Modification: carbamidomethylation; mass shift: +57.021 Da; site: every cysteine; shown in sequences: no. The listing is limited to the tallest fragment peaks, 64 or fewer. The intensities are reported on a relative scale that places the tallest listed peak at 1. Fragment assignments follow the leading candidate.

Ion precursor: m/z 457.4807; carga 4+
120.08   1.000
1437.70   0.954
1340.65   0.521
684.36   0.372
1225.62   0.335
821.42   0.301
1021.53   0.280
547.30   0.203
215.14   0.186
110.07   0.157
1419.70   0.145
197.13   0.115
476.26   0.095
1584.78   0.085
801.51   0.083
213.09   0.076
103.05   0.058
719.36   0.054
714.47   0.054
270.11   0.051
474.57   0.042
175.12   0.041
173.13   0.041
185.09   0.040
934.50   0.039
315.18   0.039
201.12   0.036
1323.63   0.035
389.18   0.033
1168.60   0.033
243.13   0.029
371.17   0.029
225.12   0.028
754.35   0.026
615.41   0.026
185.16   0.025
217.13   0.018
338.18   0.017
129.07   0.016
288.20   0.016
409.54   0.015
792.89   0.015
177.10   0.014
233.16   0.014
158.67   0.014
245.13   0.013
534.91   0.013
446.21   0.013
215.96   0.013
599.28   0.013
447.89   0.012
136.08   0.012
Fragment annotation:
120.08,imm. F
1437.70,y13
1340.65,y12
684.36,y6
1225.62,y11
821.42,y7
1021.53,y9
547.30,y5
215.14,a2
110.07,imm. H
1419.70,y13-H2O
476.26,y4
1584.78,y14
213.09,internal-PD
270.11,internal-PDG
175.12,y1
173.13,internal-SI-CO
185.09,internal-PD-CO
934.50,y8
201.12,internal-SI
1323.63,y12-NH3
1168.60,y10
243.13,b2
225.12,b2-H2O
217.13,internal-FP-CO
338.18,internal-SIH
129.07,internal-AG
288.20,y2
792.89,y14++
245.13,internal-FP
Best candidate: ELFPDGFSIHHAGMLR (prob. 99%)
Calculated monoisotopic mass: 1825.8934 Da
Share of listed intensity explained: 88%
Backbone bonds with an ion: 13 of 15
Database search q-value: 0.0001
Protein's organism: Homo sapiens
Neutral mass: 1825.894 Da
Order taken from the database: E1-L2, G13-M14

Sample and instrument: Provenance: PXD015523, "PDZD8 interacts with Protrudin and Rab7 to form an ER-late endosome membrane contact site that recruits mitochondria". The material is from Homo sapiens. DSP-crosslinked HCT116 lysates; antibody pull-down on protein G magnetic beads, on-column trypsin digestion, C18 StageTips; 50 cm PepMap column, 140 min gradient, Q Exactive Plus, data-dependent top-10 HCD; MaxQuant/Andromeda peak lists. Sample conditions: strain: HCT116; material: cells; treatment: DSP crosslinking; extract: immunoprecipitation, on-bead tryptic digest. Digestion of the proteins employed trypsin. Recorded on Q Exactive Plus. Fragment peaks have been charge-reduced to 1+ wherever their charge could be determined.